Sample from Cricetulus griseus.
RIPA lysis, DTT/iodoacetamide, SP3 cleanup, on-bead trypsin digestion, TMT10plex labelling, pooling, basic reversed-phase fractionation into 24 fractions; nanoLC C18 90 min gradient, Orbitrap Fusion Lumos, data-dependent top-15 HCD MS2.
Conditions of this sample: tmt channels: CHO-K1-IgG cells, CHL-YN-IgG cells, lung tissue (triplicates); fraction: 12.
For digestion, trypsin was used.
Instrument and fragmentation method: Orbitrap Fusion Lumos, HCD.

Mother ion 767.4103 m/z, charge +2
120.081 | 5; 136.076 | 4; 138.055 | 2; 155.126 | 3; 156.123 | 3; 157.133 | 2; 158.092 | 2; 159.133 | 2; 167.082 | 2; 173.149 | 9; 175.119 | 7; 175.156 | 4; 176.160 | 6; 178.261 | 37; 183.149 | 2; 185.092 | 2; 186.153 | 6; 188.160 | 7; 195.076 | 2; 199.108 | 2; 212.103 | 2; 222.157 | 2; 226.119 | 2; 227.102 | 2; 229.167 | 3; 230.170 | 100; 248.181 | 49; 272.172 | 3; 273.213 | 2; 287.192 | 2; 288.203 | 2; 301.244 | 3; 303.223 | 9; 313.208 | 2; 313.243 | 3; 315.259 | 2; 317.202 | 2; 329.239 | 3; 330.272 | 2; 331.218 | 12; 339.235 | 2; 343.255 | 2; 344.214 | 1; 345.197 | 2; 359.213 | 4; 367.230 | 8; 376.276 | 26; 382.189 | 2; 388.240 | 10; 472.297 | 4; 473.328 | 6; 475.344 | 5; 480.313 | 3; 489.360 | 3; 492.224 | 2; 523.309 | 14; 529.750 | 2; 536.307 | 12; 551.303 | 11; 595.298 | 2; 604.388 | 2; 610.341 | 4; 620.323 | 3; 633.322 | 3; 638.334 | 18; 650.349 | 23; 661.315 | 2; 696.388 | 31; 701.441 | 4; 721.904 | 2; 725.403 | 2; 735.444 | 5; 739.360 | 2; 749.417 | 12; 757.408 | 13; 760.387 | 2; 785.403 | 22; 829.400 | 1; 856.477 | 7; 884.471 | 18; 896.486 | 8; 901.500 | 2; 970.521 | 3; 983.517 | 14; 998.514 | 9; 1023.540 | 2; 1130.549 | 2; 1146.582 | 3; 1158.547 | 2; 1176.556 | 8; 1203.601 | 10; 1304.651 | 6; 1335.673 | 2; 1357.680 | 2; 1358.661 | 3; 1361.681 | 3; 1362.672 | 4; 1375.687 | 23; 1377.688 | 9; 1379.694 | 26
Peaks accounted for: 376.28 = y(1)+ | 536.31 = y(2)+ | 650.35 = y(3)+ | 749.42 = y(4)+ | 896.49 = y(5)+ | 983.52 = y(6)+ | 1146.58 = y(7)+ | 1203.60 = y(8)+ | 331.22 = b(1)+ | 388.24 = b(2)+ | 551.30 = b(3)+ | 638.33 = b(4)+ | 785.40 = b(5)+ | 884.47 = b(6)+ | 998.51 = b(7)+ | 1158.55 = b(8)+ | 633.32 = y(3)-NH3+ | 620.32 = b(4)-H2O+ | 303.22 = a(1)+ | 523.31 = a(3)+ | 610.34 = a(4)+ | 757.41 = a(5)+ | 856.48 = a(6)+ | 970.52 = a(7)+ | 1130.55 = a(8)+ | 120.08 = immonium F | 136.08 = immonium Y | 230.17 = cleaved tag
Assignment: [+229.1629]-TGYSFVNC[+57.0215]K[+229.1629]
Probability correct: 0.99
Formula: C63[13C]8H110N14[15N]2O19S; Calculated monoisotopic mass: 1532.8063 Da; Share of listed intensity explained: 51%; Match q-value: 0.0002; Protein: Elongation factor Ts, mitochondrial (Tsfm, G3HW62); Residues: 56-64; Protein's organism: Cricetulus griseus; Order not shown by the fragments: none